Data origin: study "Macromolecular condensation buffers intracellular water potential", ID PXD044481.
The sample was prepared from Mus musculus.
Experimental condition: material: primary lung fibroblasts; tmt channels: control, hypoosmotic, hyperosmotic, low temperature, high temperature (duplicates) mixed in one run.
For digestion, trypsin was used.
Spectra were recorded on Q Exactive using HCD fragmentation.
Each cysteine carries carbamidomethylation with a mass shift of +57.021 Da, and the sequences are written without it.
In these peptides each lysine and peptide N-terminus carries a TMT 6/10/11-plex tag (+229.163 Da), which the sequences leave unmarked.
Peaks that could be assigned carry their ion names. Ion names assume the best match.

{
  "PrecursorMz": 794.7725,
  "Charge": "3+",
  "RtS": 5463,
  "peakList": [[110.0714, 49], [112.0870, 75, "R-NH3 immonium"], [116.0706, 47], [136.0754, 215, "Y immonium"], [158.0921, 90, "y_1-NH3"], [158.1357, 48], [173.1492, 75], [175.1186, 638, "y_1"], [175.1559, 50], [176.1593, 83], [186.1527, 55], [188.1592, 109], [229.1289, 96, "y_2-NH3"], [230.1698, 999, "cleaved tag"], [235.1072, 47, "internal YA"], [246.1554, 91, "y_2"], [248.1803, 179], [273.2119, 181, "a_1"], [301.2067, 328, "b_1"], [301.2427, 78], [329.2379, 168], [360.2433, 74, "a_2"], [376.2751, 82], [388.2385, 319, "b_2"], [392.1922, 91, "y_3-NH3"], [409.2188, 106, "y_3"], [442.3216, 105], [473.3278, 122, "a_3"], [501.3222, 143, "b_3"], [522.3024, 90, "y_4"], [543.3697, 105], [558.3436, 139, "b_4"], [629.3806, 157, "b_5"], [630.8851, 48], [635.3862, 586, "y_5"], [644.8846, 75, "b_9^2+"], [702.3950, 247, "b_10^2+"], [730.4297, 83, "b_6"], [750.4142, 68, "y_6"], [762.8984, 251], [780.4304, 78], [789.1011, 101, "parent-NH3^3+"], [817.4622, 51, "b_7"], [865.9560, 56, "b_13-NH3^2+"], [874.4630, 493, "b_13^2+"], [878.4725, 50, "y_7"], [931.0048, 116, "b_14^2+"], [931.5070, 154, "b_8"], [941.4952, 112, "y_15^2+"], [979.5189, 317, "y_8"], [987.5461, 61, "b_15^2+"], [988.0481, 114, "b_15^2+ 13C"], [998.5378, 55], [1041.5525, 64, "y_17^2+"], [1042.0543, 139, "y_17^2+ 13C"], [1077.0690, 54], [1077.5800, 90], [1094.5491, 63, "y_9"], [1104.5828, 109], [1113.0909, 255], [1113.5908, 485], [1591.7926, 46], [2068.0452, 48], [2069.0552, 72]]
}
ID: ASIGATSNKDTQDILYAR
Conf.: near certain
Other possibilities: none
Modified residues: only the fixed ones
Formula: C97[13C]8H174N26[15N]2O34
Precursor mass error: +0.0 ppm
Explained intensity: 71%
From protein: Citramalyl-CoA lyase, mitochondrial (Clybl, Q8R4N0)
Residues: 207-224
Taxon: Mus musculus
Order not shown by the fragments: none